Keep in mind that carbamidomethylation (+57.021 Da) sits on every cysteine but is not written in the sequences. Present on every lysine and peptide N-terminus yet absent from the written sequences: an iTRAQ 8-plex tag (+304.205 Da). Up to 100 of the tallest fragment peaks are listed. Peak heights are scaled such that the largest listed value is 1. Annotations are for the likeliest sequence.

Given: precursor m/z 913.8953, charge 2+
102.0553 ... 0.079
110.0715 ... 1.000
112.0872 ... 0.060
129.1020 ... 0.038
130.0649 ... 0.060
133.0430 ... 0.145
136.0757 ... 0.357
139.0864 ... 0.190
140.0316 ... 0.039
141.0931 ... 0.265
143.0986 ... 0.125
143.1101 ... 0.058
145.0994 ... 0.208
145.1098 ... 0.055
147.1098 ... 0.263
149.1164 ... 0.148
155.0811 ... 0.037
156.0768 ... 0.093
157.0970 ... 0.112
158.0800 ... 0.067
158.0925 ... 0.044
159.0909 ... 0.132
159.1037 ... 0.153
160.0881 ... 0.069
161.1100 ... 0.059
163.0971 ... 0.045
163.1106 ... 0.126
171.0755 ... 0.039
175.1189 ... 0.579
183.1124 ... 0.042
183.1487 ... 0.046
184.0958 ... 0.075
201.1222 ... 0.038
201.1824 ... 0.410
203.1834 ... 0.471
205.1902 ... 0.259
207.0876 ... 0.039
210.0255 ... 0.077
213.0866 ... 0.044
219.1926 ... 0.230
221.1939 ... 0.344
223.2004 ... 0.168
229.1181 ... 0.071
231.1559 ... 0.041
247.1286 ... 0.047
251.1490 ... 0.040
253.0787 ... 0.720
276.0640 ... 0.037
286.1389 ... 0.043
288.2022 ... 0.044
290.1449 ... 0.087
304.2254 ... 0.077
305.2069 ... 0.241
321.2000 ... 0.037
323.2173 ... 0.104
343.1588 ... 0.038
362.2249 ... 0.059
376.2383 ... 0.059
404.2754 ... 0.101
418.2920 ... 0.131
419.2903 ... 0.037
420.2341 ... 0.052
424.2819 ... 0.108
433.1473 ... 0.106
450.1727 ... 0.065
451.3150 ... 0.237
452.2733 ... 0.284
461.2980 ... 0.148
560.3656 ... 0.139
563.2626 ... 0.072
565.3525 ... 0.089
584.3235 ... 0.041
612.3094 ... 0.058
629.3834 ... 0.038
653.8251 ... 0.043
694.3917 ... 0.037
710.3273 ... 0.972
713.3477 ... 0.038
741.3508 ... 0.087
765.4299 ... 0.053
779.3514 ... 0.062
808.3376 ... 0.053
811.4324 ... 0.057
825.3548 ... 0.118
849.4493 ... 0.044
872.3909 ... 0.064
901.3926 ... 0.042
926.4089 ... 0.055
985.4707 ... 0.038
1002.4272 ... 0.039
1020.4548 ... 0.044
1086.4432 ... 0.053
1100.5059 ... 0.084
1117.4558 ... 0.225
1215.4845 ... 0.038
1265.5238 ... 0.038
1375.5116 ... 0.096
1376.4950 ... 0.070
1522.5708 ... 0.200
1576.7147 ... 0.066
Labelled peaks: {"y1 +R": 175.1189, "y2 +D": 290.1449, "y3 +C": 450.1727, "y4 +L": 563.2626, "y5 +F": 710.3273, "y6 +N[Deamidated]": 825.3548, "y7 +T": 926.4089, "y8 +C": 1086.4432, "y9 +E": 1215.4845, "y10 +C": 1375.5116, "b1 +F": 452.2733, "b2 +C": 612.3094, "b3 +E": 741.3508, "b4 +C": 901.3926, "b5 +T": 1002.4272, "b6 +N[Deamidated]": 1117.4558, "y1-NH3": 158.0925, "y3-NH3": 433.1473, "y6-NH3": 808.3376, "a1": 424.2819, "a2": 584.3235, "a3": 713.3477, "imm(E)": 102.0553, "imm(R-NH3)": 112.0872, "imm(C(cam))": 133.0430}
Sequence: FCECTN[Deamidated]FLCDR, probability 0.99
Formula: C69[13C]7H115N20[15N]O25S3 | Calculated mass: 1825.7740 Da | Mass error: +1.1 ppm | Share of listed intensity explained: 27% | Bond coverage: 10 of 10 | Measured neutral mass: 1825.776 Da

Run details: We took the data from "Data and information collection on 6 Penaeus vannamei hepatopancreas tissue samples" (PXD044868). The sample under study is from Penaeus vannamei. Sample conditions: material: hepatopancreas; treatment: white spot syndrome virus infection; time: 12 h post infection. The protease used was trypsin. Acquisition was done on Q Exactive HF.